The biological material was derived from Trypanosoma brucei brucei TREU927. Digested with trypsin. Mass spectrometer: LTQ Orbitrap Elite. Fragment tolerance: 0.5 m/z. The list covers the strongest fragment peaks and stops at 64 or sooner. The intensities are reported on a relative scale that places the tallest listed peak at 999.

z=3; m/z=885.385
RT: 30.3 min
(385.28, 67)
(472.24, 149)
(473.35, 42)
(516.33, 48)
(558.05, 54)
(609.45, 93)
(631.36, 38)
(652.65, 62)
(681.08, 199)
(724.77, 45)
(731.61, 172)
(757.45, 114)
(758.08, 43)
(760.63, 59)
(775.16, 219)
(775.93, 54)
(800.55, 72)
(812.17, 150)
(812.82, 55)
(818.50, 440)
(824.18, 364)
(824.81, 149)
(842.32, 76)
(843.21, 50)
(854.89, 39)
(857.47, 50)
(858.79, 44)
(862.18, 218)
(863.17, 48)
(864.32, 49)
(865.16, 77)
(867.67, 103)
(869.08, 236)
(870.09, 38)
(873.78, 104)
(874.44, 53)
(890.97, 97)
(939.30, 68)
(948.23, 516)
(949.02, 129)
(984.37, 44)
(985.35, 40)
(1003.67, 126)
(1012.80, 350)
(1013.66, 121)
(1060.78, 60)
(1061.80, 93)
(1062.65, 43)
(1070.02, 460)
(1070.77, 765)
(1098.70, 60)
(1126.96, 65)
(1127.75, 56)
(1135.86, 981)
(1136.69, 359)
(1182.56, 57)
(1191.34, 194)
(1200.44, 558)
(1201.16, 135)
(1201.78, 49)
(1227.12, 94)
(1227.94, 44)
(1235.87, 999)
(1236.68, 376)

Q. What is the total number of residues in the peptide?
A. 26 amino acid residues.

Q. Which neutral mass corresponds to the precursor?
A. Using (m/z − 1.00728) × 3, the mass is 2653.133 Da.

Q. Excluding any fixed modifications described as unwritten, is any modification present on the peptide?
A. Yes, it bears carbamidomethylation on C19.

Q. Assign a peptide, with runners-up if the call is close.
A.
1. ALAEMDEDGSSSTGGGTGC[Carbamidomethyl]VYHPLSR (secure, 99%)

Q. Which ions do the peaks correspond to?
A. 385.28 is b4; 472.24 is y4; 473.35 is y4+i; 609.45 is y5; 631.36 is b6; 681.08 is y13(2+); 731.61 is y14(2+); 757.45 is y22(3+); 775.16 is y15(2+) or b17-18(2+); 812.17 is b18(2+); 818.50 is y16(2+); 824.18 is y24(3+); 862.18 is y17(2+); 948.23 is y19(2+); 1003.67 is y20-18(2+); 1012.80 is y20(2+); 1070.02 is y21(2+); 1135.86 is y22(2+); 1191.34 is y23-18(2+) or y23-17(2+); 1200.44 is y23(2+); 1235.87 is y24(2+)

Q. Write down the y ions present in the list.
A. y4, y5, y13, y14, y16, y17, y19, y20, y21, y22, y23 and y24.

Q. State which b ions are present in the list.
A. b4, b6 and b18.